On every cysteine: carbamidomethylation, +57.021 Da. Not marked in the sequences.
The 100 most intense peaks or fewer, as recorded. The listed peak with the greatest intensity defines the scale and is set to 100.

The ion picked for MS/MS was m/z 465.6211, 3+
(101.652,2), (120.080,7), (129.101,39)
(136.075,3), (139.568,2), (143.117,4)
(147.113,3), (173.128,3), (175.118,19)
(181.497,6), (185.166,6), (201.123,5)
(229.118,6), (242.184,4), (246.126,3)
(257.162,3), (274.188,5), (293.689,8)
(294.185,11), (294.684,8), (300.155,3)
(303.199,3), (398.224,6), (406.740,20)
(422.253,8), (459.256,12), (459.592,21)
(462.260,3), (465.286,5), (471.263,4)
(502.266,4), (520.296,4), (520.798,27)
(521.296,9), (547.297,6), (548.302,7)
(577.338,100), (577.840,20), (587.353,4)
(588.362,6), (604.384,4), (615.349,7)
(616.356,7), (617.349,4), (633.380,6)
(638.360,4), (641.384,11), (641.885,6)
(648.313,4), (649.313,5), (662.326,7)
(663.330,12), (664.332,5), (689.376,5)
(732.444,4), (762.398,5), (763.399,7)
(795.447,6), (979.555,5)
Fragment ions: 175.12 = y1, 406.74 = y7++, 471.26 = y8++, 520.80 = y9++, 577.34 = y10++, 641.38 = y11++, 242.18 = b2, 795.45 = y7-NH3, 398.22 = y7-NH3++, 462.26 = y8-H2O++, 201.12 = int VE-CO, 229.12 = int VE, 638.36 = int PLRVGD, 521.30 = y9++ isotope, 577.84 = y10++ isotope, 641.89 = y11++ isotope
First choice: LKLVEPLRVGDR
Conf.: 0.99
PTMs: none
Chemical formula: C62H111N19O17
Calculated mass: 1393.8405 Da
Intensity explained: 47%
Bonds covered: 6 of 11
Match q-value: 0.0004
Residues the ladder does not order: P6-D11

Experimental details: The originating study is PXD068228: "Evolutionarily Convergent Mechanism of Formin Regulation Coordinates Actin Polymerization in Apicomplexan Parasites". The analysed material came from Toxoplasma gondii ME49. The sample: strain: ME49; extract: in-gel tryptic digest. The protease here was trypsin. What were the spectra measured on? Orbitrap Eclipse.